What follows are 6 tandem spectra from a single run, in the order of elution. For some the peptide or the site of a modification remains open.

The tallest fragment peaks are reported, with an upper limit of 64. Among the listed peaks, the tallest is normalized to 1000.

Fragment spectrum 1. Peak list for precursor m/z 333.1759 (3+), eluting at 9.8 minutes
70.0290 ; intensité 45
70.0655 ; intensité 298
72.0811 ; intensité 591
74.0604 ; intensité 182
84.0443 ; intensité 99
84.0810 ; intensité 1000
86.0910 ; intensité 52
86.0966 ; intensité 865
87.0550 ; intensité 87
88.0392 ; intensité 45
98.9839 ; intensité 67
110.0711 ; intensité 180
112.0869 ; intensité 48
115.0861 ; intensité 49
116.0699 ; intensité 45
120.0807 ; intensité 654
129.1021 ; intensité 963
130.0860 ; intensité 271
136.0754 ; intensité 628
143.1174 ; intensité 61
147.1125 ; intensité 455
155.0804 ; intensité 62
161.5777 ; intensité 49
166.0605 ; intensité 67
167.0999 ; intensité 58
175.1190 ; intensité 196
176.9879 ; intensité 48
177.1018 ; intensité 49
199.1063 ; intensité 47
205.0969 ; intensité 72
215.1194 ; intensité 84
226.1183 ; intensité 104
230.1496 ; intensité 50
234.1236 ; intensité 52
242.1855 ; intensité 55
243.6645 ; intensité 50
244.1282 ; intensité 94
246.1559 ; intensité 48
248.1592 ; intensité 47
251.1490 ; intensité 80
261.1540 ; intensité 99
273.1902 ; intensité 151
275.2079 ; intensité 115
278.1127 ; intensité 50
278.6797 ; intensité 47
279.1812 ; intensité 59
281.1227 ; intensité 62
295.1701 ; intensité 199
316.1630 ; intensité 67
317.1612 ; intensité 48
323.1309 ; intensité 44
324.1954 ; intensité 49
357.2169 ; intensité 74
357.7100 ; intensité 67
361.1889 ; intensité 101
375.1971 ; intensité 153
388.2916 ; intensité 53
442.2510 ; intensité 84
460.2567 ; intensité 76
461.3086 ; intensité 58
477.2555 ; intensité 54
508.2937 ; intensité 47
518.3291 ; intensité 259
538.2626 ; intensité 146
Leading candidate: KTMVYNNK (99%)
Explained peaks:
y1: 147.1125
y1 2+: 74.0604
y2: 261.1540
y3: 375.1971
y4: 538.2626
b2: 230.1496
b3: 361.1889
b4: 460.2567
y1-H2O: 129.1021
y1-NH3: 130.0860
y2-NH3: 244.1282
b4-H2O: 442.2510
imm V: 72.0811
imm K-NH3: 84.0810
imm N: 87.0550
imm Y: 136.0754

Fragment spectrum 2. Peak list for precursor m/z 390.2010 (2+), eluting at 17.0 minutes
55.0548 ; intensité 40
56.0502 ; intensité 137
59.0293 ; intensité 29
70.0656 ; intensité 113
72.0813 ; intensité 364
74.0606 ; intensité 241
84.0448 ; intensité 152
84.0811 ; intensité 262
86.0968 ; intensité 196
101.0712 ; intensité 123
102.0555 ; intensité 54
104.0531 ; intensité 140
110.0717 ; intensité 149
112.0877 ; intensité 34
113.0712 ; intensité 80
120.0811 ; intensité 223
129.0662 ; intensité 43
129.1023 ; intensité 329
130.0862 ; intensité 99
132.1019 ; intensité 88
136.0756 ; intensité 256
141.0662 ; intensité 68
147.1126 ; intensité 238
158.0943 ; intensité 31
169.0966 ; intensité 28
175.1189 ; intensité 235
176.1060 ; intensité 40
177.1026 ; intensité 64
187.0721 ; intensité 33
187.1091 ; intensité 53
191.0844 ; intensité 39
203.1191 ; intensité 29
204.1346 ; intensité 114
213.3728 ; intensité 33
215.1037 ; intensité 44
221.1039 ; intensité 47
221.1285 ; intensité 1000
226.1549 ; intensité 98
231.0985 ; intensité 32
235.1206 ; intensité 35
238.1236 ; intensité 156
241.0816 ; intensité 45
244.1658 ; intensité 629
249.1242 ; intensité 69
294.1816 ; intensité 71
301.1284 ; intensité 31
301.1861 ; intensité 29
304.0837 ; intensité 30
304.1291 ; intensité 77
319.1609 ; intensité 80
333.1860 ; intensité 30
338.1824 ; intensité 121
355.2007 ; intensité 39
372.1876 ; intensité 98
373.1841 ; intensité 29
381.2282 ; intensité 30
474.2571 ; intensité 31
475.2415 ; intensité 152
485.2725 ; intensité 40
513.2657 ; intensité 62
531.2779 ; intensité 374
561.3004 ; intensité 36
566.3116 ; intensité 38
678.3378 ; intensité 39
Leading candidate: TFGTEPK (99%)
Explained peaks:
y1: 147.1126
y2: 244.1658
y4: 474.2571
y5: 531.2779
y6: 678.3378
b2: 249.1242
y1-H2O: 129.1023
y1-NH3: 130.0862
y2-H2O: 226.1549
y3-H2O: 355.2007
y5-H2O: 513.2657
a1: 74.0606
a2: 221.1285
internal-TE: 231.0985
imm P: 70.0656
imm E-H2O: 84.0448
imm K-NH3: 84.0811
imm E: 102.0555
imm F: 120.0811

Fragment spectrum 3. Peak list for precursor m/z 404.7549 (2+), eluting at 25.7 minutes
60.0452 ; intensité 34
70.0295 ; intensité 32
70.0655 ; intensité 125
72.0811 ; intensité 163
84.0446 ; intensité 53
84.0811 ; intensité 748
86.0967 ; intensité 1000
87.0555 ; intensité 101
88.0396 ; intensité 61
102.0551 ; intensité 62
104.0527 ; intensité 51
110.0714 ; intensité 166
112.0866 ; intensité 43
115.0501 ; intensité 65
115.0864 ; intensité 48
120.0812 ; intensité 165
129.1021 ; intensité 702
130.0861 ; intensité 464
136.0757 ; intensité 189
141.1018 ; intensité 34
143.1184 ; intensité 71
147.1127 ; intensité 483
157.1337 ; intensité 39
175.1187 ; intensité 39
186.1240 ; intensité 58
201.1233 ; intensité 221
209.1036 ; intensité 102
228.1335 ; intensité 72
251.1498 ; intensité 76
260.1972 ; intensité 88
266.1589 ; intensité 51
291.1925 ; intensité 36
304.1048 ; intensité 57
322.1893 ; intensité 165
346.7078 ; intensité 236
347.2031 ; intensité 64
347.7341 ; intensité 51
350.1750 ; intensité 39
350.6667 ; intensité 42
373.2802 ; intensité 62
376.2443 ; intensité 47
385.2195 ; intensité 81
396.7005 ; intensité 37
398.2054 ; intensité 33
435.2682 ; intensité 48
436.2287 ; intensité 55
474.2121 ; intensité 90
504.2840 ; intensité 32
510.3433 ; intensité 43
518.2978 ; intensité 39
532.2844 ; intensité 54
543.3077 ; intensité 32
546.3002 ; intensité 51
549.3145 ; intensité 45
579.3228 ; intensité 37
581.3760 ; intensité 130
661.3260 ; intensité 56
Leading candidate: GGIAHLLK (99%)
Explained peaks:
y1: 147.1127
y2: 260.1972
y3: 373.2802
y4: 510.3433
y5: 581.3760
y5 2+: 291.1925
y6 2+: 347.7341
y7 2+: 376.2443
b2: 115.0501
b3: 228.1335
b5: 436.2287
b6: 549.3145
y1-H2O: 129.1021
y1-NH3: 130.0861
b6-H2O 2+: 266.1589
a2: 87.0555
internal-AH: 209.1036
internal-HL: 251.1498
internal-IAH: 322.1893
internal-IAHL: 435.2682
imm K-NH3: 84.0811
imm L/I: 86.0967
imm H: 110.0714

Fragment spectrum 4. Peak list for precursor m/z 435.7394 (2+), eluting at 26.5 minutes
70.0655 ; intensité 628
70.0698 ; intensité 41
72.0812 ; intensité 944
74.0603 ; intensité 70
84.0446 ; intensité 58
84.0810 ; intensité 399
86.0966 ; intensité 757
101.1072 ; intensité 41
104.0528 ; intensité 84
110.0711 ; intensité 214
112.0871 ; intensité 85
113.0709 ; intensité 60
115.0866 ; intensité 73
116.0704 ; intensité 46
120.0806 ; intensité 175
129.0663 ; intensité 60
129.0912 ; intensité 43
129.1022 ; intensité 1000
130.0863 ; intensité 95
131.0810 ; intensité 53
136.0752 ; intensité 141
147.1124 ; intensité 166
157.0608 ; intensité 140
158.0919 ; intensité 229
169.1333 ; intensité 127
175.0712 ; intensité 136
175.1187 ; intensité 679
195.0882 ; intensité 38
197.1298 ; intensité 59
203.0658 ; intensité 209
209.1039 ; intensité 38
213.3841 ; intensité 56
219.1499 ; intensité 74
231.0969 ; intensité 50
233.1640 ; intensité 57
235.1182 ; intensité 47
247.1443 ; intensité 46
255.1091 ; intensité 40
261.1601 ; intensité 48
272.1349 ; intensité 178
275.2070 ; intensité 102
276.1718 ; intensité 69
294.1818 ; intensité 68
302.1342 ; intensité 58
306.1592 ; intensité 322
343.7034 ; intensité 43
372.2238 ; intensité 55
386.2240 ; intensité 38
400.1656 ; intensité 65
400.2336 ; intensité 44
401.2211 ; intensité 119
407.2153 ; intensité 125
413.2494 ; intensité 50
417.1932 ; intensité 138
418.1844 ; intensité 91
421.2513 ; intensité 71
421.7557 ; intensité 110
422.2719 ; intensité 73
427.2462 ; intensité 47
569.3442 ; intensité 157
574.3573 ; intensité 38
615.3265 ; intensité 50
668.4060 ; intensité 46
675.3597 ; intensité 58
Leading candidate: SDVFFKK (99%)
Explained peaks:
y1: 147.1124
y2: 275.2070
y3: 422.2719
y4: 569.3442
y5: 668.4060
b2: 203.0658
b3: 302.1342
y1-H2O: 129.1022
y1-NH3: 130.0863
a2: 175.0712
imm V: 72.0812
imm K-NH3: 84.0810
imm K: 101.1072
imm F: 120.0806

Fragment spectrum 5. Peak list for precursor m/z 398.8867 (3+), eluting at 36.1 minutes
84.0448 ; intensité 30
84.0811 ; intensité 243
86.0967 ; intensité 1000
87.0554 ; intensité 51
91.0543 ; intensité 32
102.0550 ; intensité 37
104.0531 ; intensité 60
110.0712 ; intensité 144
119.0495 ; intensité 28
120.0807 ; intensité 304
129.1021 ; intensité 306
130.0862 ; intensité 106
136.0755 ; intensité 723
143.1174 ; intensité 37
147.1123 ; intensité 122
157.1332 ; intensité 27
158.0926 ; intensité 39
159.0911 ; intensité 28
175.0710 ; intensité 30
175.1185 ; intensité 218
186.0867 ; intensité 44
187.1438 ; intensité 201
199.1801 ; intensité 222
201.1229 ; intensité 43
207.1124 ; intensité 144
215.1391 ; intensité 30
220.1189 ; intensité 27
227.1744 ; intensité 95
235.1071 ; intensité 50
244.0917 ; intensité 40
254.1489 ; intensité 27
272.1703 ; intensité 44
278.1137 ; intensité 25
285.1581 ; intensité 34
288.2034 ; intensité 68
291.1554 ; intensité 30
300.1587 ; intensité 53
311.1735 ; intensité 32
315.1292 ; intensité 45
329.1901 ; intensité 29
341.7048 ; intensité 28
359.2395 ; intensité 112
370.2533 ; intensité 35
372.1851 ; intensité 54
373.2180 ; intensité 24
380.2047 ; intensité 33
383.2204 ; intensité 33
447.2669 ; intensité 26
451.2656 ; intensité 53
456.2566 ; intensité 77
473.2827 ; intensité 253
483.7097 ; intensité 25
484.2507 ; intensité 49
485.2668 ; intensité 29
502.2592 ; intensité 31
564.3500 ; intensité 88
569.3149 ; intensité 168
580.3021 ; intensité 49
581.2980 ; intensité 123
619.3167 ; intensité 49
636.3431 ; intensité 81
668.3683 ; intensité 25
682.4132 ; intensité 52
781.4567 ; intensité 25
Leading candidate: IISSSAYNALR (99%)
Explained peaks:
y1: 175.1185
y2: 288.2034
y3: 359.2395
y4: 473.2827
y5: 636.3431
b2: 227.1744
y1-NH3: 158.0926
y4-NH3: 456.2566
y5-NH3: 619.3167
a2: 199.1801
internal-SS: 175.0710
internal-NA: 186.0867
internal-IS: 201.1229
internal-AY-CO: 207.1124
internal-AY: 235.1071
internal-YN: 278.1137
imm L/I: 86.0967
imm N: 87.0554
imm Y: 136.0755

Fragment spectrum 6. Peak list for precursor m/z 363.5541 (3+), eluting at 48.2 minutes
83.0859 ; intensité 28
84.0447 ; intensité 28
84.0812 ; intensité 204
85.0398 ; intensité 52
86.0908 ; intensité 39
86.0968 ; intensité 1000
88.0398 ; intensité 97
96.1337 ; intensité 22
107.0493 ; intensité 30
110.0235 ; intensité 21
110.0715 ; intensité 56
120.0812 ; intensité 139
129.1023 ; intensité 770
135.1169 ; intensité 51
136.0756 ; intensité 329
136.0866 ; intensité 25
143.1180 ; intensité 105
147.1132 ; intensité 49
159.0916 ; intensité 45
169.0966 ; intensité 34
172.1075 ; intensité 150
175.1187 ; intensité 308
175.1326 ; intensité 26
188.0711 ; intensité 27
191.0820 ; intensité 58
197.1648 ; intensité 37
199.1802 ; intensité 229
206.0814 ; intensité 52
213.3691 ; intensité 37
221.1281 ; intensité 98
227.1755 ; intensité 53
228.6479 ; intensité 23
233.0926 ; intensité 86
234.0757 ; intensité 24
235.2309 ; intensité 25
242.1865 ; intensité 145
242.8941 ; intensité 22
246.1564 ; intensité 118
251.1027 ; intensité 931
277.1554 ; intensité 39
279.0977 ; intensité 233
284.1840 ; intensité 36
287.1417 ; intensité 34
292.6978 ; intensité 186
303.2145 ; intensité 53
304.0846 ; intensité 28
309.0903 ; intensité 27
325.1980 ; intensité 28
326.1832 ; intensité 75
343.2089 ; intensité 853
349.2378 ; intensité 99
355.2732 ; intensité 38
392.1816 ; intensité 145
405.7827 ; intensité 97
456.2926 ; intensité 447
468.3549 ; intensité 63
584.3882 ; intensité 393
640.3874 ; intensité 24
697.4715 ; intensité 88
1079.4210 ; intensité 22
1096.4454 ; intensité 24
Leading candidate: DYLLKLPAR (70%); alternatively DYLIKLPAR (25%)
The sequence fits with Ile and with Leu.
Explained peaks (top candidate):
y1: 175.1187
y2: 246.1564
y3: 343.2089
y3 2+: 172.1075
y4: 456.2926
y4 2+: 228.6479
y5: 584.3882
y5 2+: 292.6978
y6: 697.4715
y6 2+: 349.2378
y7 2+: 405.7827
b2: 279.0977
b3: 392.1816
y3-H2O: 325.1980
y3-NH3: 326.1832
y5-NH3 2+: 284.1840
a1: 88.0398
a2: 251.1027
internal-PA: 169.0966
internal-LL-CO: 199.1802
internal-LL: 227.1755
internal-LK: 242.1865
internal-YL: 277.1554
internal-LLK: 355.2732
internal-LLKL: 468.3549
imm K-NH3: 84.0812
imm L/I: 86.0968
imm Y: 136.0756

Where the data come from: Species sampled: Maribacter sp. MAR_2009_72. The study asks how particle-associated Maribacter strains degrade laminarin without a canonical polysaccharide utilization locus. Maribacter sp. MAR_2009_72 was grown on limiting casamino acids alone or with added laminarin, glucose or galactose, in triplicate cultures, and whole-cell proteomes were compared. Cells pelleted, bead-beating lysis, short SDS-PAGE run, in-gel trypsin digestion, C18 desalting; EASY-nLC 1200 with self-packed C18 column, 85 min gradient, Q Exactive HF data-dependent top 15 acquisition, label-free quantification. The sample: strain: MAR_2009_72 (DSM 29384); material: cells; medium: HaHa_100V with 0.3 g/L casamino acids; treatment: galactose; dose: 2 g/L; time: harvest at OD600 0.25. The digesting enzyme was trypsin. Spectra were recorded on Q Exactive HF using HCD fragmentation.